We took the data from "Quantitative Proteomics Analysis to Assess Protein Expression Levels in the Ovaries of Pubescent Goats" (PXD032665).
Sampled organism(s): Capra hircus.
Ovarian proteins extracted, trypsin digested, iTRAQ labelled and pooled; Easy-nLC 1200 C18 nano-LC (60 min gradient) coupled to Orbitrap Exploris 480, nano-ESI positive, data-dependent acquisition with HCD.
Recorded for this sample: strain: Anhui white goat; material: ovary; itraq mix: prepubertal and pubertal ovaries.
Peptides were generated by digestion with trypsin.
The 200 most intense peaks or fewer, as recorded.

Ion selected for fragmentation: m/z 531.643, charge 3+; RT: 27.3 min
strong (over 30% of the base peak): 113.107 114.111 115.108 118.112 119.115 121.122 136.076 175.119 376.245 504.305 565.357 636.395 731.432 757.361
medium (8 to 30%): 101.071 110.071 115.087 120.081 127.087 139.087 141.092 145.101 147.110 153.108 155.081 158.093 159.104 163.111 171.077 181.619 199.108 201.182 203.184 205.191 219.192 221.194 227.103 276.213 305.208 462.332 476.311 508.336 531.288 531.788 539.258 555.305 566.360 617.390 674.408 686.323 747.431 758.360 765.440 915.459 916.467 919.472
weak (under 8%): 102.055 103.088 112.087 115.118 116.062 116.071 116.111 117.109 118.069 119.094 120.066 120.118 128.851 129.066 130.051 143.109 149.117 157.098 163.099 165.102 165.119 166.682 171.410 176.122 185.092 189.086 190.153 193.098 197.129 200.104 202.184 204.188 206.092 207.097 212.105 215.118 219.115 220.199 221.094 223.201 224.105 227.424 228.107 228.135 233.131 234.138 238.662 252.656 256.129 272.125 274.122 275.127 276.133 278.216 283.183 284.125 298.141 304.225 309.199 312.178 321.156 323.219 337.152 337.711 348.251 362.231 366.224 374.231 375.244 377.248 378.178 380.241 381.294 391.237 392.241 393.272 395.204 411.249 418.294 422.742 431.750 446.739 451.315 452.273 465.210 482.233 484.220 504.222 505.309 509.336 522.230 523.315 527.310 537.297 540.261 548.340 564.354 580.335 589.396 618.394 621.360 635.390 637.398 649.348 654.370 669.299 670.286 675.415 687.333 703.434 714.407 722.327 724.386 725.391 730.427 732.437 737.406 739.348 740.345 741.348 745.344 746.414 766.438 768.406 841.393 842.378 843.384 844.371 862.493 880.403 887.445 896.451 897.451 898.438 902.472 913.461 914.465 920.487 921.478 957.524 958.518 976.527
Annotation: nothing assigned
Top hit: unidentified